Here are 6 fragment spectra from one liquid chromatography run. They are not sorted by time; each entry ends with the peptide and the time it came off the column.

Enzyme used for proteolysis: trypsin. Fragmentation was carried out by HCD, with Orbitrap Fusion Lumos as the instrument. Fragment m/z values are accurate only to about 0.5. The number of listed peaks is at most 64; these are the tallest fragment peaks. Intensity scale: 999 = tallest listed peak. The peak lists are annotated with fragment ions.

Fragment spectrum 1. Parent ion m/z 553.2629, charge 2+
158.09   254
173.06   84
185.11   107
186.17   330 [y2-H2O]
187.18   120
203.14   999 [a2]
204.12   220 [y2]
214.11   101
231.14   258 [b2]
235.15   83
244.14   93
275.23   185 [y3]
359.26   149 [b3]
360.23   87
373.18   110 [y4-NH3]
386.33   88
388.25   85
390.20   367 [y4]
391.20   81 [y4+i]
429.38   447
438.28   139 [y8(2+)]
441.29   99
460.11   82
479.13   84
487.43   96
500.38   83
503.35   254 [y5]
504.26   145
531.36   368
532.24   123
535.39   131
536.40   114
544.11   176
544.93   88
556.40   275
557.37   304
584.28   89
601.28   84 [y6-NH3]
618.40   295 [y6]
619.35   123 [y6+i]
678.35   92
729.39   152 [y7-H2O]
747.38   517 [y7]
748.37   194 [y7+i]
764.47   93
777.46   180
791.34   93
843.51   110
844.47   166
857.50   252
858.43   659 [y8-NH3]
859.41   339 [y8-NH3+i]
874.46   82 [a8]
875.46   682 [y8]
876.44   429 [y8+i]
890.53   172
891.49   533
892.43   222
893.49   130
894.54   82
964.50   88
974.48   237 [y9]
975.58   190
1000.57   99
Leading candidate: MVQEDIDAGK, confident, 99%
tR = 25.1 min

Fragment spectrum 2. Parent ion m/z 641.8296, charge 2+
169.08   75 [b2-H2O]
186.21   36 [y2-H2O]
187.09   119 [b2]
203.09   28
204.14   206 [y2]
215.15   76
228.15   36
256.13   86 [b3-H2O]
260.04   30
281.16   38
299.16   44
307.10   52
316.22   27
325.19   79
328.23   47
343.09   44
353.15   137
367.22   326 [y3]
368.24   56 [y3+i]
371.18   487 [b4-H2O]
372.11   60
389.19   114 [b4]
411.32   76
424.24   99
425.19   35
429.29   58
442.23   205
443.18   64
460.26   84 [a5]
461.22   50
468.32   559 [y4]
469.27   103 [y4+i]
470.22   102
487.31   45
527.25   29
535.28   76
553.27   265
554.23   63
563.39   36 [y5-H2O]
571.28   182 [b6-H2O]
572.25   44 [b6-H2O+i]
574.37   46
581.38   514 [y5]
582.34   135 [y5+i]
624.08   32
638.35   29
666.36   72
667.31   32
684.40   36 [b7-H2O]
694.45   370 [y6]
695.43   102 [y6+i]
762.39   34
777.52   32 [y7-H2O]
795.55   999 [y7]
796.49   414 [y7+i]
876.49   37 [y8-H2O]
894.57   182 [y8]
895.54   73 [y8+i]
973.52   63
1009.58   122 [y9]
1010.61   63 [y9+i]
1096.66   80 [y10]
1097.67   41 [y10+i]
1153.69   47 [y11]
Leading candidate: EGSDVTIITYGK, confident, 99%
tR = 31.0 min

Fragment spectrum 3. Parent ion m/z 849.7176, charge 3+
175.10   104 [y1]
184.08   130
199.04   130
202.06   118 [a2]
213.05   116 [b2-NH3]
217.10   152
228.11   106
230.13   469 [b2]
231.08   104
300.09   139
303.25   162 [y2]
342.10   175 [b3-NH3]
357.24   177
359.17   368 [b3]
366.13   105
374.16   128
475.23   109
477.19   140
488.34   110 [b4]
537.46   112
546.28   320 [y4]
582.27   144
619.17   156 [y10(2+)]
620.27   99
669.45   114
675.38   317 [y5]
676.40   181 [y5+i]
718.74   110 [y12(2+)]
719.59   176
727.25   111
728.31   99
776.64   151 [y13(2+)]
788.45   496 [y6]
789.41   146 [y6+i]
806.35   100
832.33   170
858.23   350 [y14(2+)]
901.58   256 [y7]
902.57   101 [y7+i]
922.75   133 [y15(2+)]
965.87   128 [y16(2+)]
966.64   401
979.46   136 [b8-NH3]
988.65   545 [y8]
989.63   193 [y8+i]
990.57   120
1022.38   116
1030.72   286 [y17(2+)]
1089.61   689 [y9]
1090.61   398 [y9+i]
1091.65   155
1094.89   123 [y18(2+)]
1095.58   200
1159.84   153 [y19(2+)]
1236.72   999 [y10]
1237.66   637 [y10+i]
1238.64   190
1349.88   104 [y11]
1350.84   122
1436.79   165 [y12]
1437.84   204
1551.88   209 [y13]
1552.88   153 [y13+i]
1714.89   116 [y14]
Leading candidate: NDEEESEYDSIFTSLLENEKR, confident, 99%
tR = 40.1 min

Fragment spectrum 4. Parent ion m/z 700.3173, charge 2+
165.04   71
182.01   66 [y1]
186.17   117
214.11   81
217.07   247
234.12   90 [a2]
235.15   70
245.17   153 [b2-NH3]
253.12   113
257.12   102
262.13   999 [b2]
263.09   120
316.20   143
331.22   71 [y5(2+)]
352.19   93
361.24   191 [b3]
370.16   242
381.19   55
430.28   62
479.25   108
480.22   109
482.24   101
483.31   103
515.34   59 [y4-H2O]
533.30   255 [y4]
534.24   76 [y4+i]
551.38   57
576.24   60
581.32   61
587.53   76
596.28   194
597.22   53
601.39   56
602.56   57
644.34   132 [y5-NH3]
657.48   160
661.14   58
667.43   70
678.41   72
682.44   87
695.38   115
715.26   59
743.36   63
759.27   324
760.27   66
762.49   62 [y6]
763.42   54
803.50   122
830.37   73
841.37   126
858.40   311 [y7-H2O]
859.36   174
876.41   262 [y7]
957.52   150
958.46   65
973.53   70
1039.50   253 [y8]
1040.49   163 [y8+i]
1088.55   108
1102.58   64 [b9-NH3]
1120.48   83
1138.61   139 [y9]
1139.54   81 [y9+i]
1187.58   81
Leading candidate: FNVYNTQHDVY, confident, 99%
tR = 30.9 min

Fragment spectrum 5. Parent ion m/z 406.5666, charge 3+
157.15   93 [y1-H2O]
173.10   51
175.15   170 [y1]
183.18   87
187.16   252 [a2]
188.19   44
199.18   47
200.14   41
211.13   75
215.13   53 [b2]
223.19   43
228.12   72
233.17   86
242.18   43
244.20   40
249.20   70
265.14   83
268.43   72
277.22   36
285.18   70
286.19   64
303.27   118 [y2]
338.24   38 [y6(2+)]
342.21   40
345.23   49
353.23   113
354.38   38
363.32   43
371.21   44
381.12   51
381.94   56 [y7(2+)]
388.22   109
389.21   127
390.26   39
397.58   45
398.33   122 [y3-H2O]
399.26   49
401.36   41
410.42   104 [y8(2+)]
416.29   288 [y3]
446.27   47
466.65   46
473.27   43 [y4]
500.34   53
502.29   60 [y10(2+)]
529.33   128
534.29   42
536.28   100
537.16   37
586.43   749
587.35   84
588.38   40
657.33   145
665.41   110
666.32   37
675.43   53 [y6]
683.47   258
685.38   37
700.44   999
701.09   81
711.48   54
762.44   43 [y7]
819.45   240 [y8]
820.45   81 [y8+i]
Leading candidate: TIALGSSDGLKR, confident, 99%
tR = 27.3 min

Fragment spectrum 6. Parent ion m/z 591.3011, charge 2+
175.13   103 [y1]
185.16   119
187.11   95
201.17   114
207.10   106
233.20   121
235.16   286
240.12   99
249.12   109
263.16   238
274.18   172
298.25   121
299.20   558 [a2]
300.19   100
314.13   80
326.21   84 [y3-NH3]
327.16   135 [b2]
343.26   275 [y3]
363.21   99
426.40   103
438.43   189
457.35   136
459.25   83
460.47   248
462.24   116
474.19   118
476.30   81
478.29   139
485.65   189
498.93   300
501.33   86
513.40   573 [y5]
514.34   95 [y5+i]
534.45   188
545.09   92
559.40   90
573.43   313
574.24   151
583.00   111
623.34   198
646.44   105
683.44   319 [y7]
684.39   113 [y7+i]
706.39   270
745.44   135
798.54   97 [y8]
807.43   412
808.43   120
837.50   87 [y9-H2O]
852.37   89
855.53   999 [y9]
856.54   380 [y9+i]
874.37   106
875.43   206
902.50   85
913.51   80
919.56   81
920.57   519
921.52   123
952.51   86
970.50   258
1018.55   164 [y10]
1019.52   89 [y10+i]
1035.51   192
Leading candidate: YYGDGIGIPAR, confident, 99%
tR = 31.4 min